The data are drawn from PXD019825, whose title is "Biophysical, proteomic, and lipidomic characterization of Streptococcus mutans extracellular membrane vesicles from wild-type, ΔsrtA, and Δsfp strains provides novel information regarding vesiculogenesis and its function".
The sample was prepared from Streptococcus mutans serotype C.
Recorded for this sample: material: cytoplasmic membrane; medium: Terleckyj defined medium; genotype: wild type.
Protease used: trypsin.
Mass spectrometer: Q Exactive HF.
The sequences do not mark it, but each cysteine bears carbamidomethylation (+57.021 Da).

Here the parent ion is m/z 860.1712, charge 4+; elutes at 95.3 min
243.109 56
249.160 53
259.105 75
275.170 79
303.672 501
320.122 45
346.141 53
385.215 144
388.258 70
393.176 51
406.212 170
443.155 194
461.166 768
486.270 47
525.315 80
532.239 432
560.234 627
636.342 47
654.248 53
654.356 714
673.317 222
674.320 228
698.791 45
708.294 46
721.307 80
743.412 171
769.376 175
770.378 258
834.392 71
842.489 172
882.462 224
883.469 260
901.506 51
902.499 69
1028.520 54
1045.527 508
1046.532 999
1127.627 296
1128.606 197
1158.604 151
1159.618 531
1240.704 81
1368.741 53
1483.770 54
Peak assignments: 388.258 y4 | 525.315 y5 +H | 743.412 y7 +FA | 842.489 y8 +V | 1127.627 y11 +DAV | 1240.704 y12 +I | 1368.741 y13 +Q | 698.791 b15-H2O(2+)
Match: ASGSENAAHSTQADSAEIDLNQIDAVVFAHGIAK [60%]; else something unlisted [40%]